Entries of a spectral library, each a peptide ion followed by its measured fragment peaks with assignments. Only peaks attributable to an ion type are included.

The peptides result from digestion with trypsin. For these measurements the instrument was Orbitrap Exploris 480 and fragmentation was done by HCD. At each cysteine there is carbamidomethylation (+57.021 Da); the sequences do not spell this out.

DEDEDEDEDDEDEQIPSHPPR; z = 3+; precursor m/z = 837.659
102.055 <107> imm E
175.119 <52> y1
217.082 <729> a2
227.067 <55> b2-18
245.077 <789> b2
272.173 <40> y2
342.094 <114> b3-18
345.688 <353> y6^2
360.104 <509> b3
369.225 <634> y3
402.229 <40> y7^2
461.152 <54> a4
471.136 <89> b4-18
489.148 <154> b4
506.283 <50> y4
586.164 <93> b5-18
588.295 <58> y10^2
593.320 <42> y5
604.175 <159> b5
652.814 <60> y11^2
690.369 <1000> y6
710.330 <113> y12^2
715.205 <57> b6-18
733.215 <85> b6
767.844 <163> y13^2
803.458 <103> y7
823.359 <64> y14-18^2
832.365 <192> y14^2
848.243 <73> b7
889.879 <346> y15^2
931.510 <58> y8
945.404 <83> y16-18^2
954.399 <225> y16^2
1002.902 <58> y17-18^2
1011.915 <410> y17^2
1060.560 <71> y9
1067.439 <65> y18-18^2
1067.927 <78> y18-17^2
1076.443 <179> y18^2
1124.945 <42> y19-18^2
1133.947 <360> y19^2
1175.576 <59> y10
1304.632 <39> y11
ID confidence: 0.99